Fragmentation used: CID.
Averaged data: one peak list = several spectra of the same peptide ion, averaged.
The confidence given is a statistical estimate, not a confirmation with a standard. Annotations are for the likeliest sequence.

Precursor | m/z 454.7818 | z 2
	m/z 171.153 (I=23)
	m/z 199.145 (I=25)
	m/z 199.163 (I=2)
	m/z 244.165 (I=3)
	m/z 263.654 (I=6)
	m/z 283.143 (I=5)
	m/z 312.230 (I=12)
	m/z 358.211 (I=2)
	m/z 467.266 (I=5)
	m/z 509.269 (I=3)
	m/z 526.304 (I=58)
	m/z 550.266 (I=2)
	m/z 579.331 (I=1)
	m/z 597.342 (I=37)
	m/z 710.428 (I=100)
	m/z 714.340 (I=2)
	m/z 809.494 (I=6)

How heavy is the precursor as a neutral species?
Result 907.549 Da; calc: (m/z − 1.00728) × 2.

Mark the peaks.
244.17 is y2 | 358.21 is y3 | 526.30 is y5 | 263.65 is y5²⁺ | 597.34 is y6 | 710.43 is y7 | 809.49 is y8 | 199.15 is b2 | 312.23 is b3 | 509.27 is y5-NH3 | 171.15 is a2 | 283.14 is int. PAN

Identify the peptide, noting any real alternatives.
VVLAPANPK
ID confidence: secure